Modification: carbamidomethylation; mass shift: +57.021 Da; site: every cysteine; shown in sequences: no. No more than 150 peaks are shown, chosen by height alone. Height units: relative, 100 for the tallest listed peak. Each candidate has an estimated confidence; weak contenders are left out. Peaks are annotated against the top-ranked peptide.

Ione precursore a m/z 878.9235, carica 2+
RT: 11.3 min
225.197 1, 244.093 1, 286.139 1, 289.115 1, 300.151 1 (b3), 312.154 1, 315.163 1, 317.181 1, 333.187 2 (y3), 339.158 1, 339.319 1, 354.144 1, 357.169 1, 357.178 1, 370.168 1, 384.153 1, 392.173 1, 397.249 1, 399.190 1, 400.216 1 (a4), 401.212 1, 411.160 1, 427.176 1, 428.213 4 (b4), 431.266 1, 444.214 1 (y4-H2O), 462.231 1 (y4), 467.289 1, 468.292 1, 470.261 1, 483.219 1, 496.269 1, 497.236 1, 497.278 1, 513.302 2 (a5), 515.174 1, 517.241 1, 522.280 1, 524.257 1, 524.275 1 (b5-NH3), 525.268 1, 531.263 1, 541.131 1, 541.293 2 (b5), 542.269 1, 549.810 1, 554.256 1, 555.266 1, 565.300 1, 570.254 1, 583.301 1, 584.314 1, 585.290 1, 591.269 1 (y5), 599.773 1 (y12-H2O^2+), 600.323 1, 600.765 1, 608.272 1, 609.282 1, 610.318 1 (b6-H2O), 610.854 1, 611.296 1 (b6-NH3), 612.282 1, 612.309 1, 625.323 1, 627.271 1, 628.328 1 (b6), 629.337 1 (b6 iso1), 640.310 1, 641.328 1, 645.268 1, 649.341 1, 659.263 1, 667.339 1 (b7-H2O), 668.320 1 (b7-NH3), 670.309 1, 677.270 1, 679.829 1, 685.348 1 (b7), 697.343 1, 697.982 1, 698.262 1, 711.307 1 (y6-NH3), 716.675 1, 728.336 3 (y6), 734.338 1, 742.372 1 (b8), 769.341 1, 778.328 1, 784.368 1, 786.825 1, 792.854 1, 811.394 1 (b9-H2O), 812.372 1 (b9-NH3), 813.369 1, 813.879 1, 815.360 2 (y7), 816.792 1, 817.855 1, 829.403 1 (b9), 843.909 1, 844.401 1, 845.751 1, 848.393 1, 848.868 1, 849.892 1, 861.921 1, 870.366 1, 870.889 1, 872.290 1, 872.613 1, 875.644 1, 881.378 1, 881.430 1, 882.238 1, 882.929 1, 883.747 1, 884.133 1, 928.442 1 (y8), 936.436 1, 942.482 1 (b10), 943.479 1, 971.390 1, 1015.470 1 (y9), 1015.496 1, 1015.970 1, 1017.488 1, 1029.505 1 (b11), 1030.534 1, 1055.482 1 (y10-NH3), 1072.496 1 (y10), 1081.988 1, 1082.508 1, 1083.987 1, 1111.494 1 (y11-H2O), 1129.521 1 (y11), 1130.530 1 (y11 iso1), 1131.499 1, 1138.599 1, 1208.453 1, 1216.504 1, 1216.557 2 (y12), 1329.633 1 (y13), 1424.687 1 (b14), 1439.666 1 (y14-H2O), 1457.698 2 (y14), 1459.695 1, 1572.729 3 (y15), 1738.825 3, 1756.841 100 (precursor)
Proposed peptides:
* ALDQISGGSISHEEGTR 99%
Modified residues: none
Elemental formula: C71H117N23O29
Cleavages seen: 13 of 16
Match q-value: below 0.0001
From protein: Phenylalanine--tRNA ligase beta subunit (pheT, B2UP38)
Residues whose order the peaks leave open: A1-L2, G15-R17

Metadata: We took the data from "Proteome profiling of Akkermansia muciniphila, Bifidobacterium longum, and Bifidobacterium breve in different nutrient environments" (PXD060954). Organism of origin: Akkermansia muciniphila ATCC BAA-835. Cleaved with trypsin. Recorded on timsTOF Pro.